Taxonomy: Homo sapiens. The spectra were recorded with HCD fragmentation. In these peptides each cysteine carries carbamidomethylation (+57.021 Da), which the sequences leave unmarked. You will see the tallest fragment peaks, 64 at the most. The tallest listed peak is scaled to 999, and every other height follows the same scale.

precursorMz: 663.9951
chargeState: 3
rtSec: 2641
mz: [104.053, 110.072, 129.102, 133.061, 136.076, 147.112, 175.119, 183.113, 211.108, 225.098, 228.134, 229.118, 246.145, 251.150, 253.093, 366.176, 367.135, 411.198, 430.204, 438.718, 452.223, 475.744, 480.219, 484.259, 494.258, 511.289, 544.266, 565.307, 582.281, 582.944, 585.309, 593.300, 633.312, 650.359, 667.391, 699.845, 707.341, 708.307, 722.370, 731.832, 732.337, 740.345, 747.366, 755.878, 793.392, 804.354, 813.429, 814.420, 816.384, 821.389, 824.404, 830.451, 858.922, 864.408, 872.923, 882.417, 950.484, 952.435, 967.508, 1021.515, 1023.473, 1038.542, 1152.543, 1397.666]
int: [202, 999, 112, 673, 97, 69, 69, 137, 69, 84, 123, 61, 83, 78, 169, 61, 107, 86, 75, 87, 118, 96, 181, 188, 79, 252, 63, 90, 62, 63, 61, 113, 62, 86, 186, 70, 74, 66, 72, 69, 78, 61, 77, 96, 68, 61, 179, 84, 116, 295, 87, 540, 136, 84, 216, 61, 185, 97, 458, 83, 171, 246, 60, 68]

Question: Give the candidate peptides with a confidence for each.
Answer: LNDHLNNMAHYRPPALN (very strong, 99%)

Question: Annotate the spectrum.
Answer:
  104.053 immonium M
  110.072 immonium H
  133.061 y1
  136.076 immonium Y
  211.108 b2-NH3
  225.098 internal DH-CO
  228.134 b2
  229.118 y2-NH3
  246.145 y2
  251.150 internal HL
  253.093 internal DH
  366.176 internal DHL
  367.135 internal NDH
  411.198 b7²⁺
  452.223 a4
  475.744 y8-NH3²⁺
  480.219 b4
  484.259 y8²⁺
  494.258 y5-NH3
  511.289 y5
  565.307 a5
  585.309 y10²⁺
  593.300 b5
  650.359 y6-NH3
  667.391 y6
  707.341 b6
  731.832 b12-NH3²⁺
  732.337 b12-NH3²⁺+i
  740.345 b12²⁺
  747.366 y13-NH3²⁺
  755.878 y13²⁺
  793.392 a7
  804.354 b7-NH3
  813.429 y7-NH3
  821.389 b7
  824.404 y14²⁺
  830.451 y7
  864.408 b15-NH3²⁺
  872.923 b15²⁺
  950.484 y8-NH3
  952.435 b8
  967.508 y8
  1021.515 y9-NH3
  1023.473 b9
  1038.542 y9
  1152.543 y10-NH3
  1397.666 y12